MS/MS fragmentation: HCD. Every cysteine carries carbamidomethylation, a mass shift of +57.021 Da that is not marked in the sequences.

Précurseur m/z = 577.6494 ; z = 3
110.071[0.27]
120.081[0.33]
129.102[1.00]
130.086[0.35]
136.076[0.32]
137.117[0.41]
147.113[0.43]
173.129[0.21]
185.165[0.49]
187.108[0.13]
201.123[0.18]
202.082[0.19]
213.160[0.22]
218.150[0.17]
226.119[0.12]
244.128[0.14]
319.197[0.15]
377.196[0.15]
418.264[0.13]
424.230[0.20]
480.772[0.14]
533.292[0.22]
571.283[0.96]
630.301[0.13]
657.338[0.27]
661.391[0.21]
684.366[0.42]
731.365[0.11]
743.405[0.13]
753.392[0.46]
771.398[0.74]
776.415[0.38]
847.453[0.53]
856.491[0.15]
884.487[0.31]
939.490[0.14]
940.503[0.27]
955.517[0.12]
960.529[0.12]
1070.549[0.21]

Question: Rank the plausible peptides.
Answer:
1. RLEGDLSLADKDVTAK, 0.99

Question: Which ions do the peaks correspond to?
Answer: [(147.113, "y(1)"), (218.150, "y(2)"), (319.197, "y(3)"), (418.264, "y(4)"), (533.292, "y(5)"), (661.391, "y(6)"), (776.415, "y(7)"), (847.453, "y(8)"), (424.230, "y(8)++"), (960.529, "y(9)"), (480.772, "y(9)++"), (571.283, "b(5)"), (684.366, "b(6)"), (771.398, "b(7)"), (884.487, "b(8)"), (955.517, "b(9)"), (1070.549, "b(10)"), (657.338, "b(12)++"), (129.102, "y(1)-H2O"), (130.086, "y(1)-NH3"), (201.123, "y(2)-NH3"), (753.392, "b(7)-H2O"), (377.196, "b(7)-H2O++"), (743.405, "a(7)"), (856.491, "a(8)"), (244.128, "internal DK")]

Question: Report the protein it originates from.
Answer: Protein AHNAK2 (AHNAK2, Q8IVF2), residues 1804 to 1819.

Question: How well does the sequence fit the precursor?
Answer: Using the theoretical m/z of 577.6476, one obtains an error of +3.1 ppm.

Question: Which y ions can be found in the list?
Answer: y1, y2, y3, y4, y5, y6, y7, y8 and y9.